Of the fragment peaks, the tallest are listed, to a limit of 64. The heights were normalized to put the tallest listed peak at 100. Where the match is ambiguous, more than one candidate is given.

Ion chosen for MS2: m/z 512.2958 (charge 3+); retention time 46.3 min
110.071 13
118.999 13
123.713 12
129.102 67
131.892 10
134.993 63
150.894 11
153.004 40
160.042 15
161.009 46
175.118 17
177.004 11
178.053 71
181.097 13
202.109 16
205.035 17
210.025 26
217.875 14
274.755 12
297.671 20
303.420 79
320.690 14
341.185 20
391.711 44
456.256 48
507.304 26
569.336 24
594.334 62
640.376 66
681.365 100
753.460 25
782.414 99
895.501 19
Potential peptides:
- KAQQLAITSSGKFR, confident, 99%
Mods: none
Elemental formula: C67H115N21O20
Mass error: +1.9 ppm
Backbone bonds with an ion: 8 of 13
Stretches of unproven order: K1-Q4, G11-F13
Labelled peaks: 175.118 [y1], 297.671 [y5^2+], 320.690 [b6^2+], 341.185 [y6^2+], 391.711 [y7^2+], 456.256 [b4], 507.304 [y4], 569.336 [b5], 594.334 [y5], 640.376 [b6], 681.365 [y6], 753.460 [b7], 782.414 [y7], 895.501 [y8]

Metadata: Sample origin: Drosophila virilis. Sample conditions: treatment: FLAG pull-down of MSL2vir-FLAG; extract: anti-FLAG affinity purification, on-bead tryptic digest. Digestion was done with trypsin. Spectra were recorded on Q Exactive HF using HCD fragmentation.